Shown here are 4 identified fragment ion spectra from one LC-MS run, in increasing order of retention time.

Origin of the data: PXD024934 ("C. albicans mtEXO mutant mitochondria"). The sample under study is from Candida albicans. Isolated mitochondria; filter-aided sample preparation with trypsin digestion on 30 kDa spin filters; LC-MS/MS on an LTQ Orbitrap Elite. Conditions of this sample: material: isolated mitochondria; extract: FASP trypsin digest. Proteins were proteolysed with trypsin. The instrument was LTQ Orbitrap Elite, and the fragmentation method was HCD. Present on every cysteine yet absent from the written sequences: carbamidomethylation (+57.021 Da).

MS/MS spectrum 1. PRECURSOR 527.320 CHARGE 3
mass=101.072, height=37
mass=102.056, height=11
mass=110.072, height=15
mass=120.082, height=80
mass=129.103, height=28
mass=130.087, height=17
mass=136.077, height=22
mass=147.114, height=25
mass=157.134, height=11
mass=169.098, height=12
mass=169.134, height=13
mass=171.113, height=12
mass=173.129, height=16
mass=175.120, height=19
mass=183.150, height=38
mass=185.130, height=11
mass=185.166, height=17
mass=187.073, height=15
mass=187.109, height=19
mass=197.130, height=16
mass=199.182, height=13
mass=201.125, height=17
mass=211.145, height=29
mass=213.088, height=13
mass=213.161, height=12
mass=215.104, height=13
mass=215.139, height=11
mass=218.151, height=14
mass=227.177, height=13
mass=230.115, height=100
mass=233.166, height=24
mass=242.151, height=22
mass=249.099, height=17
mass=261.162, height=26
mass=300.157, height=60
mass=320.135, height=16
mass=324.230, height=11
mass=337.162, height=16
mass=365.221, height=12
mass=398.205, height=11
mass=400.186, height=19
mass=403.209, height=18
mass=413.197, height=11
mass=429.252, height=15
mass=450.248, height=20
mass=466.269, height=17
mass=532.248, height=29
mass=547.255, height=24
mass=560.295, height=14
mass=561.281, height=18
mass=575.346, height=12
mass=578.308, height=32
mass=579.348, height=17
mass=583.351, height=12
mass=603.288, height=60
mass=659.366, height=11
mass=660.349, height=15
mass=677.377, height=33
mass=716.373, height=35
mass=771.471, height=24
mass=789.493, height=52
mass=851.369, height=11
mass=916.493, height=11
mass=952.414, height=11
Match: QHALQVLPILTFAK as its M+1 isotope
P(correct): 99%
Elemental formula: C75H123N19O18
Monoisotopic mass: 1577.9293 Da
Share of listed intensity explained: 38%
Order not fixed by the main ion series: Q1-A3, P8-I9
Labelled peaks:
mass=101.072, height=37 "a1"
mass=102.056, height=11 "unknown"
mass=110.072, height=15 "H immonium"
mass=120.082, height=80 "F immonium"
mass=129.103, height=28 "y1-H2O"
mass=130.087, height=17 "y1-NH3"
mass=136.077, height=22 "unknown"
mass=147.114, height=25 "y1"
mass=157.134, height=11 "unknown"
mass=169.098, height=12 "unknown"
mass=169.134, height=13 "unknown"
mass=171.113, height=12 "unknown"
mass=173.129, height=16 "unknown"
mass=175.120, height=19 "unknown"
mass=183.150, height=38 "unknown"
mass=185.130, height=11 "unknown"
mass=185.166, height=17 "unknown"
mass=187.073, height=15 "unknown"
mass=187.109, height=19 "unknown"
mass=197.130, height=16 "unknown"
mass=199.182, height=13 "unknown"
mass=201.125, height=17 "y2-NH3"
mass=211.145, height=29 "unknown"
mass=213.088, height=13 "unknown"
mass=213.161, height=12 "unknown"
mass=215.104, height=13 "unknown"
mass=215.139, height=11 "unknown"
mass=218.151, height=14 "y2"
mass=227.177, height=13 "unknown"
mass=230.115, height=100 "unknown"
mass=233.166, height=24 "unknown"
mass=242.151, height=22 "unknown"
mass=249.099, height=17 "b2-NH3"
mass=261.162, height=26 "unknown"
mass=300.157, height=60 "unknown"
mass=320.135, height=16 "b3-NH3"
mass=324.230, height=11 "int(LPI)"
mass=337.162, height=16 "b3"
mass=365.221, height=12 "y3"
mass=398.205, height=11 "unknown"
mass=400.186, height=19 "unknown"
mass=403.209, height=18 "unknown"
mass=413.197, height=11 "unknown"
mass=429.252, height=15 "unknown"
mass=450.248, height=20 "b4"
mass=466.269, height=17 "y4"
mass=532.248, height=29 "unknown"
mass=547.255, height=24 "unknown"
mass=560.295, height=14 "b5-H2O"
mass=561.281, height=18 "b5-NH3"
mass=575.346, height=12 "unknown"
mass=578.308, height=32 "b5"
mass=579.348, height=17 "y5"
mass=583.351, height=12 "unknown"
mass=603.288, height=60 "unknown"
mass=659.366, height=11 "b6-H2O"
mass=660.349, height=15 "b6-NH3"
mass=677.377, height=33 "b6"
mass=716.373, height=35 "unknown"
mass=771.471, height=24 "unknown"
mass=789.493, height=52 "y7"
mass=851.369, height=11 "unknown"
mass=916.493, height=11 "unknown"
mass=952.414, height=11 "unknown"

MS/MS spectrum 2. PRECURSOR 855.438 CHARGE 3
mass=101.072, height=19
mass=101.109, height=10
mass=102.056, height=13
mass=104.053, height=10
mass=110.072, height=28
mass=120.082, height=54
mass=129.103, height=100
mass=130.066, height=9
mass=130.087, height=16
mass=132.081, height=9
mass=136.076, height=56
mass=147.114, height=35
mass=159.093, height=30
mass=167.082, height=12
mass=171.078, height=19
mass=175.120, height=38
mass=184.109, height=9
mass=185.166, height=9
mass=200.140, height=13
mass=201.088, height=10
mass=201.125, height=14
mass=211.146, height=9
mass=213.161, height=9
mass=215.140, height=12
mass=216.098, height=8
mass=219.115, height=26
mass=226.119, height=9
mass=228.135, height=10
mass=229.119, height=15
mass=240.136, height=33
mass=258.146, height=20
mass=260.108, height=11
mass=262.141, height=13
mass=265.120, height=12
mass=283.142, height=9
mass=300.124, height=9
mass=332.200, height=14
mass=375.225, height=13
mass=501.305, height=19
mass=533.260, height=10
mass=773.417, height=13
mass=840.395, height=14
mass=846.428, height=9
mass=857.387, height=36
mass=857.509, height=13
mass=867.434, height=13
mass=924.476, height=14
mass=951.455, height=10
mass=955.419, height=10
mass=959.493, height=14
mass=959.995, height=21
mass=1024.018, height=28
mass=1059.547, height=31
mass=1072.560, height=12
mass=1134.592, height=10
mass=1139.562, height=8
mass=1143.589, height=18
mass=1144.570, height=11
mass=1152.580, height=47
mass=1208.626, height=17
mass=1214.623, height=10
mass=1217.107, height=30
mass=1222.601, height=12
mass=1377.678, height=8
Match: KEWAEALNRPVQIADELYMER as its M+3 isotope
P(correct): 99%
Elemental formula: C113H177N31O35S
Monoisotopic mass: 2560.2744 Da
Share of listed intensity explained: 39%
Order not fixed by the main ion series: A6-L7, N8-Q12, I13-A14, E16-E20
Labelled peaks:
mass=101.072, height=19 "Q immonium"
mass=101.109, height=10 "a1"
mass=102.056, height=13 "E immonium"
mass=104.053, height=10 "M immonium"
mass=110.072, height=28 "unknown"
mass=120.082, height=54 "unknown"
mass=129.103, height=100 "unknown"
mass=130.066, height=9 "unknown"
mass=130.087, height=16 "unknown"
mass=132.081, height=9 "unknown"
mass=136.076, height=56 "Y immonium"
mass=147.114, height=35 "unknown"
mass=159.093, height=30 "W immonium"
mass=167.082, height=12 "unknown"
mass=171.078, height=19 "unknown"
mass=175.120, height=38 "y1"
mass=184.109, height=9 "unknown"
mass=185.166, height=9 "unknown"
mass=200.140, height=13 "unknown"
mass=201.088, height=10 "unknown"
mass=201.125, height=14 "unknown"
mass=211.146, height=9 "unknown"
mass=213.161, height=9 "unknown"
mass=215.140, height=12 "unknown"
mass=216.098, height=8 "unknown"
mass=219.115, height=26 "unknown"
mass=226.119, height=9 "unknown"
mass=228.135, height=10 "unknown"
mass=229.119, height=15 "unknown"
mass=240.136, height=33 "b2-H2O"
mass=258.146, height=20 "b2"
mass=260.108, height=11 "unknown"
mass=262.141, height=13 "unknown"
mass=265.120, height=12 "unknown"
mass=283.142, height=9 "unknown"
mass=300.124, height=9 "unknown"
mass=332.200, height=14 "unknown"
mass=375.225, height=13 "unknown"
mass=501.305, height=19 "unknown"
mass=533.260, height=10 "unknown"
mass=773.417, height=13 "unknown"
mass=840.395, height=14 "y6"
mass=846.428, height=9 "unknown"
mass=857.387, height=36 "unknown"
mass=857.509, height=13 "unknown"
mass=867.434, height=13 "y14++"
mass=924.476, height=14 "unknown"
mass=951.455, height=10 "unknown"
mass=955.419, height=10 "y7"
mass=959.493, height=14 "y16++"
mass=959.995, height=21 "y16++ isotope"
mass=1024.018, height=28 "y17++"
mass=1059.547, height=31 "y18++"
mass=1072.560, height=12 "unknown"
mass=1134.592, height=10 "unknown"
mass=1139.562, height=8 "y9"
mass=1143.589, height=18 "y19-H2O++"
mass=1144.570, height=11 "unknown"
mass=1152.580, height=47 "y19++"
mass=1208.626, height=17 "unknown"
mass=1214.623, height=10 "unknown"
mass=1217.107, height=30 "y20++"
mass=1222.601, height=12 "unknown"
mass=1377.678, height=8 "unknown"

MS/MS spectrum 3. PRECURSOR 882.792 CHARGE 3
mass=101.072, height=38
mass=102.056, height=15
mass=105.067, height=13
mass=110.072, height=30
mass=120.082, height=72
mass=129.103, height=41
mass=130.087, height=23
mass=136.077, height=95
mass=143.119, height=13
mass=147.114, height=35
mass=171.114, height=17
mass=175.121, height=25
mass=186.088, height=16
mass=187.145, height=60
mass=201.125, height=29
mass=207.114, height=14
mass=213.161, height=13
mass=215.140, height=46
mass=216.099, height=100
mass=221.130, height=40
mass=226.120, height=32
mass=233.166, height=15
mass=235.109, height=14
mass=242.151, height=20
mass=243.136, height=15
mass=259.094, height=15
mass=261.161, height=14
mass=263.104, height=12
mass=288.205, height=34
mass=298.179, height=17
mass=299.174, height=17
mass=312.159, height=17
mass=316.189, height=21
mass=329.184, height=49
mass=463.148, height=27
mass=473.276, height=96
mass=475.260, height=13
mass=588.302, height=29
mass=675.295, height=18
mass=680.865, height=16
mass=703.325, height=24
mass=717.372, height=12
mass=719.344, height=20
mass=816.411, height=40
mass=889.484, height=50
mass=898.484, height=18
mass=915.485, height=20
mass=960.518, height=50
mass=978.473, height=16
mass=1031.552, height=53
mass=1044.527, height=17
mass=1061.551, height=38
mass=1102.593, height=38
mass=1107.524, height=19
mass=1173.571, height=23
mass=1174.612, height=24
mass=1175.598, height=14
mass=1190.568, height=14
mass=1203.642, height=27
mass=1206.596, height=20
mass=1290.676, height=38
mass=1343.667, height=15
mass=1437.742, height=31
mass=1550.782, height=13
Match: FLIAHASTGYLQGLEEVLDDPQTK as its M+1 isotope
P(correct): 98%
Elemental formula: C119H185N29O39
Monoisotopic mass: 2644.3384 Da
Share of listed intensity explained: 38%
Order not fixed by the main ion series: F1-L2, I3-G9, L11-Q12, G13-L14, P21-T23
Labelled peaks:
mass=101.072, height=38 "Q immonium"
mass=102.056, height=15 "E immonium"
mass=105.067, height=13 "unknown"
mass=110.072, height=30 "H immonium"
mass=120.082, height=72 "F immonium"
mass=129.103, height=41 "y1-H2O"
mass=130.087, height=23 "y1-NH3"
mass=136.077, height=95 "Y immonium"
mass=143.119, height=13 "unknown"
mass=147.114, height=35 "y1"
mass=171.114, height=17 "unknown"
mass=175.121, height=25 "unknown"
mass=186.088, height=16 "unknown"
mass=187.145, height=60 "unknown"
mass=201.125, height=29 "unknown"
mass=207.114, height=14 "unknown"
mass=213.161, height=13 "unknown"
mass=215.140, height=46 "unknown"
mass=216.099, height=100 "unknown"
mass=221.130, height=40 "unknown"
mass=226.120, height=32 "unknown"
mass=233.166, height=15 "a2"
mass=235.109, height=14 "unknown"
mass=242.151, height=20 "unknown"
mass=243.136, height=15 "unknown"
mass=259.094, height=15 "unknown"
mass=261.161, height=14 "b2"
mass=263.104, height=12 "unknown"
mass=288.205, height=34 "unknown"
mass=298.179, height=17 "unknown"
mass=299.174, height=17 "int(LQG)"
mass=312.159, height=17 "unknown"
mass=316.189, height=21 "unknown"
mass=329.184, height=49 "unknown"
mass=463.148, height=27 "unknown"
mass=473.276, height=96 "y4"
mass=475.260, height=13 "unknown"
mass=588.302, height=29 "y5"
mass=675.295, height=18 "unknown"
mass=680.865, height=16 "unknown"
mass=703.325, height=24 "y6"
mass=717.372, height=12 "unknown"
mass=719.344, height=20 "unknown"
mass=816.411, height=40 "y7"
mass=889.484, height=50 "unknown"
mass=898.484, height=18 "b9"
mass=915.485, height=20 "y8"
mass=960.518, height=50 "unknown"
mass=978.473, height=16 "unknown"
mass=1031.552, height=53 "unknown"
mass=1044.527, height=17 "y9"
mass=1061.551, height=38 "b10"
mass=1102.593, height=38 "unknown"
mass=1107.524, height=19 "unknown"
mass=1173.571, height=23 "y10"
mass=1174.612, height=24 "unknown"
mass=1175.598, height=14 "unknown"
mass=1190.568, height=14 "unknown"
mass=1203.642, height=27 "unknown"
mass=1206.596, height=20 "unknown"
mass=1290.676, height=38 "unknown"
mass=1343.667, height=15 "y12"
mass=1437.742, height=31 "unknown"
mass=1550.782, height=13 "unknown"

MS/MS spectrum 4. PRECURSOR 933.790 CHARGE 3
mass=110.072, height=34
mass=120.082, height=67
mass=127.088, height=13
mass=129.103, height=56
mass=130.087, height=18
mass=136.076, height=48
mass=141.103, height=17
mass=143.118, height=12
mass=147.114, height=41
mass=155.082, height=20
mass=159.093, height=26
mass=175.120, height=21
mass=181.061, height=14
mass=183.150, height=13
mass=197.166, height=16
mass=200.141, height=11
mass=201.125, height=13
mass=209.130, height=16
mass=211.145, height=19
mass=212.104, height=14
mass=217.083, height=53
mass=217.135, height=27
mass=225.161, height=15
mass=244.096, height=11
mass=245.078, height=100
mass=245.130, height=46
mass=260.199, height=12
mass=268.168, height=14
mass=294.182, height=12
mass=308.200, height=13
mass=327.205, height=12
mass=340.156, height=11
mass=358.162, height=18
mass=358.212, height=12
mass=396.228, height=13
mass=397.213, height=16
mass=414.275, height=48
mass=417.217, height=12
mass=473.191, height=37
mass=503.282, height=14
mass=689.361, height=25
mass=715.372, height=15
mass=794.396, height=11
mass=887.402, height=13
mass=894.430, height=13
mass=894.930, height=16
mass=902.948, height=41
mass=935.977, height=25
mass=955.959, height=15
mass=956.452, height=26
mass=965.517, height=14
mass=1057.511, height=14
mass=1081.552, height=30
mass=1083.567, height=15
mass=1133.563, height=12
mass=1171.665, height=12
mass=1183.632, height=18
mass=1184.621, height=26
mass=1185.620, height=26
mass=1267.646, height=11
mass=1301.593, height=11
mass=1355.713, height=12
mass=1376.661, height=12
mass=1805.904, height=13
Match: DELDYPFLPNKQDQEYLWENLK as its M+2 isotope
P(correct): 90%
Elemental formula: C129H185N29O41
Monoisotopic mass: 2796.3283 Da
Share of listed intensity explained: 56%
Order not fixed by the main ion series: D1-E2, P6-L8, P9-E15, Y16-L17, E19-N20
Labelled peaks:
mass=110.072, height=34 "unknown"
mass=120.082, height=67 "F immonium"
mass=127.088, height=13 "unknown"
mass=129.103, height=56 "y1-H2O"
mass=130.087, height=18 "y1-NH3"
mass=136.076, height=48 "Y immonium"
mass=141.103, height=17 "unknown"
mass=143.118, height=12 "unknown"
mass=147.114, height=41 "y1"
mass=155.082, height=20 "unknown"
mass=159.093, height=26 "W immonium"
mass=175.120, height=21 "unknown"
mass=181.061, height=14 "unknown"
mass=183.150, height=13 "int(LP-CO)"
mass=197.166, height=16 "unknown"
mass=200.141, height=11 "unknown"
mass=201.125, height=13 "unknown"
mass=209.130, height=16 "unknown"
mass=211.145, height=19 "int(LP)"
mass=212.104, height=14 "int(PN)"
mass=217.083, height=53 "a2"
mass=217.135, height=27 "int(PF-CO)"
mass=225.161, height=15 "unknown"
mass=244.096, height=11 "int(QD)"
mass=245.078, height=100 "b2"
mass=245.130, height=46 "int(PF)"
mass=260.199, height=12 "y2"
mass=268.168, height=14 "unknown"
mass=294.182, height=12 "unknown"
mass=308.200, height=13 "unknown"
mass=327.205, height=12 "unknown"
mass=340.156, height=11 "b3-H2O"
mass=358.162, height=18 "b3"
mass=358.212, height=12 "int(PFL)"
mass=396.228, height=13 "unknown"
mass=397.213, height=16 "unknown"
mass=414.275, height=48 "unknown"
mass=417.217, height=12 "unknown"
mass=473.191, height=37 "b4"
mass=503.282, height=14 "y4"
mass=689.361, height=25 "y5"
mass=715.372, height=15 "unknown"
mass=794.396, height=11 "unknown"
mass=887.402, height=13 "unknown"
mass=894.430, height=13 "y14-NH3++"
mass=894.930, height=16 "y14-NH3++ isotope"
mass=902.948, height=41 "y14++"
mass=935.977, height=25 "unknown"
mass=955.959, height=15 "unknown"
mass=956.452, height=26 "unknown"
mass=965.517, height=14 "y7"
mass=1057.511, height=14 "unknown"
mass=1081.552, height=30 "y17++"
mass=1083.567, height=15 "unknown"
mass=1133.563, height=12 "unknown"
mass=1171.665, height=12 "unknown"
mass=1183.632, height=18 "unknown"
mass=1184.621, height=26 "unknown"
mass=1185.620, height=26 "unknown"
mass=1267.646, height=11 "unknown"
mass=1301.593, height=11 "unknown"
mass=1355.713, height=12 "unknown"
mass=1376.661, height=12 "unknown"
mass=1805.904, height=13 "unknown"